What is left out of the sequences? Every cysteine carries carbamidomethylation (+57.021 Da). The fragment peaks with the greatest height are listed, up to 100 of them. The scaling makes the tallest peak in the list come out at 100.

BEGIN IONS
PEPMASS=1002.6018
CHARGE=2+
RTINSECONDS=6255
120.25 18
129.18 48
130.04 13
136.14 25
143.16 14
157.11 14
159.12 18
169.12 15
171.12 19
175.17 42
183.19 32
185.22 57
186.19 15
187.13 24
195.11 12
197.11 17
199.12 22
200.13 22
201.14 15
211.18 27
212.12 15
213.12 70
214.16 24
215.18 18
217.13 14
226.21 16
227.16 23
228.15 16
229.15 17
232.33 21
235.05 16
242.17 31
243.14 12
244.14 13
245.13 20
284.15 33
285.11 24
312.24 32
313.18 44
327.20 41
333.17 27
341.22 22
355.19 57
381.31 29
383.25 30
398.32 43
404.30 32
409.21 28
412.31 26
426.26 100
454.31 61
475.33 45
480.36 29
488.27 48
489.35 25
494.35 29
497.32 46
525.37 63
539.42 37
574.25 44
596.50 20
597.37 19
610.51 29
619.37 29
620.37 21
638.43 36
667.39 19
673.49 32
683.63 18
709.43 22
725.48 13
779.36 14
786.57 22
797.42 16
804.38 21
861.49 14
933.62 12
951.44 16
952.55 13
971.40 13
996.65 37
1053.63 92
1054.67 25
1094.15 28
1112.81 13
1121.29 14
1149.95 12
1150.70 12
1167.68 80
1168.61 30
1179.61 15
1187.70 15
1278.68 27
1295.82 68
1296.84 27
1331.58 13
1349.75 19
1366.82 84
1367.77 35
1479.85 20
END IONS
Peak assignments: 1053.63 y11, 1366.82 y14, 1167.68 y12, 213.12 b2, 1295.82 y13, 525.37 b6, 454.31 b5, 185.22 a2, 475.33 y5, 574.25 y6, 175.17 y1, 996.65 y10, 638.43 b7, 1367.77 y14 isotope, 284.15 a3, 404.30 y4, 673.49 y7, 312.24 b3, 1168.61 y12 isotope, 383.25 b4, 610.51 a7, 333.17 y3, 1296.84 y13 isotope, 1054.67 y11 isotope, 709.43 b8, 786.57 y8, 1479.85 y15, 1349.75 y14-NH3, 951.44 b10, 157.11 y1-H2O, 195.11 b2-H2O, 933.62 b10-H2O
Best match: VLVAAALAQNGPLLVVAATGR
Chance of being right: 99%
Other candidates: none
Modified residues: none
Elemental formula: C90H158N26O25
Precursor error: -0.0 ppm
Share of listed intensity explained: 44%
Cleavages seen: 17 of 20
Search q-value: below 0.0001
Neutral mass: 2003.189 Da
Residues the ladder does not order: V1-L2, P12-L13, T19-G20

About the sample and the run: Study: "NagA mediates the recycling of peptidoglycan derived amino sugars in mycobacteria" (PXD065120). The sample material stems from Mycolicibacterium smegmatis. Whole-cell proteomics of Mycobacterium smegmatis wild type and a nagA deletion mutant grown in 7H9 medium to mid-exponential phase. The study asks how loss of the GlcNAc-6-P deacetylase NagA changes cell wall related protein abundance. Conditions of this sample: material: whole cells; medium: Middlebrook 7H9; time: mid-exponential phase (OD600 0.8); genotype: wild type. Proteins were cut into peptides with trypsin. Instrument | Orbitrap Fusion. MS2 resolution: low (0.5 m/z tolerance).